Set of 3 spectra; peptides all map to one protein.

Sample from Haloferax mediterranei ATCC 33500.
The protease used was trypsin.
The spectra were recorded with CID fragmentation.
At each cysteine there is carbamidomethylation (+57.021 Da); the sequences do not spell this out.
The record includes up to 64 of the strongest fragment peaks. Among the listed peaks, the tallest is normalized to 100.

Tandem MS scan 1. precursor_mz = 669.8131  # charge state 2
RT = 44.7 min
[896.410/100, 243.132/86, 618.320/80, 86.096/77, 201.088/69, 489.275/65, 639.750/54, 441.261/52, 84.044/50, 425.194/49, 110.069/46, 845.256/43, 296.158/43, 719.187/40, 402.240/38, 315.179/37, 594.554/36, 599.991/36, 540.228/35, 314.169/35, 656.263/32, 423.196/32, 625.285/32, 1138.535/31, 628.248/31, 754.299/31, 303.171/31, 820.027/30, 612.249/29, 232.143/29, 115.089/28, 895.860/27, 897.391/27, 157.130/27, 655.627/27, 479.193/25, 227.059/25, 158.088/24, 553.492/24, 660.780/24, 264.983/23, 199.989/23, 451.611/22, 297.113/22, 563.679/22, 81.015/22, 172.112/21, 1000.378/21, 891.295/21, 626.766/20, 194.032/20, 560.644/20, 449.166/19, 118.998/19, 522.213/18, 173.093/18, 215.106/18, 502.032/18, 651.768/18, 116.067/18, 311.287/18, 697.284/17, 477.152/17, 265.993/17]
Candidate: EALEDYESVAGR (confident)
Explained peaks:
y2: 232.143
y4: 402.240
y5: 489.275
y6: 618.320
y8: 896.410
y10: 1138.535
b2: 201.088
b3: 314.169
b3-H2O: 296.158
b5-H2O: 540.228
a2: 173.093
imm(E-H2O): 84.044
imm(L/I): 86.096

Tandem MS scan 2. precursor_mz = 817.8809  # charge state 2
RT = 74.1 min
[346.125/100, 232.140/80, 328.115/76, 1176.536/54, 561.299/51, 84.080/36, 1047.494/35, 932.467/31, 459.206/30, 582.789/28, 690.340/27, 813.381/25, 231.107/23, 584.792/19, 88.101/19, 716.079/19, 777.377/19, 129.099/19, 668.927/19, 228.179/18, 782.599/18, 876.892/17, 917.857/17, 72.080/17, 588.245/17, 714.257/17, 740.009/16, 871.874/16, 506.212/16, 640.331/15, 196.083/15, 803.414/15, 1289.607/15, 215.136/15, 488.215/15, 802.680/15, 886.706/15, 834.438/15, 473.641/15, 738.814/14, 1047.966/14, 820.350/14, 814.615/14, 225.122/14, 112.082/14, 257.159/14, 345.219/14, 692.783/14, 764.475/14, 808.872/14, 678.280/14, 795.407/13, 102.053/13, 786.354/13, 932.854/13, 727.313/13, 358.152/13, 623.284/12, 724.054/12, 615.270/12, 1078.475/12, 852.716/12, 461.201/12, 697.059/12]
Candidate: DTEIEDELESEIGR (confident)
Explained peaks:
y2: 232.140
y3: 345.219
y5: 561.299
y6: 690.340
y7: 803.414
y8: 932.467
y9: 1047.494
y10: 1176.536
y11: 1289.607
b3: 346.125
b4: 459.206
b5: 588.245
b3-H2O: 328.115
precursor-H2O²⁺: 808.872

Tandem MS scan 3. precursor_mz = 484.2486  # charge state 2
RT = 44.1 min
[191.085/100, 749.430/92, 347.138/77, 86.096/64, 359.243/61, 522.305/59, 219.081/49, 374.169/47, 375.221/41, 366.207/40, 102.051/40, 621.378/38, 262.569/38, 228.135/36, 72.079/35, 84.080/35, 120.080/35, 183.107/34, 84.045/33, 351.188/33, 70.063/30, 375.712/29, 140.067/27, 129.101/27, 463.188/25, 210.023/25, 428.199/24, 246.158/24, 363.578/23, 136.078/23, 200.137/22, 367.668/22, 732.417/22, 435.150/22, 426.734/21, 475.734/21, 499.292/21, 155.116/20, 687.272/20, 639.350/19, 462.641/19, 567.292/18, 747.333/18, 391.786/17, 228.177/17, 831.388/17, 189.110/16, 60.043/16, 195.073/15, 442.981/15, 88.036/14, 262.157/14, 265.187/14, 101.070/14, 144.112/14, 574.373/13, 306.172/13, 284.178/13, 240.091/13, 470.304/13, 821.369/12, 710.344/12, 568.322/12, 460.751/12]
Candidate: SMQVYLAR (fairly confident)
Explained peaks:
y2: 246.158
y3: 359.243
y4: 522.305
y5: 621.378
y6: 749.430
y6²⁺: 375.221
b2: 219.081
b3: 347.138
y6-NH3: 732.417
b4-H2O: 428.199
a2: 191.085
precursor-NH3²⁺: 475.734
QV internal: 228.135
imm(V): 72.079
imm(Q-NH3): 84.045
imm(L/I): 86.096
imm(Y): 136.078

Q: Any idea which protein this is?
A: Hydroxymethylglutaryl-CoA synthase (mvaB, I3R799).

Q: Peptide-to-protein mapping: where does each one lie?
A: SMQVYLAR (211-218), EALEDYESVAGR (221-232), DTEIEDELESEIGR (265-278).

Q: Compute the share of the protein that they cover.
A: 8% (34 of 445 residues).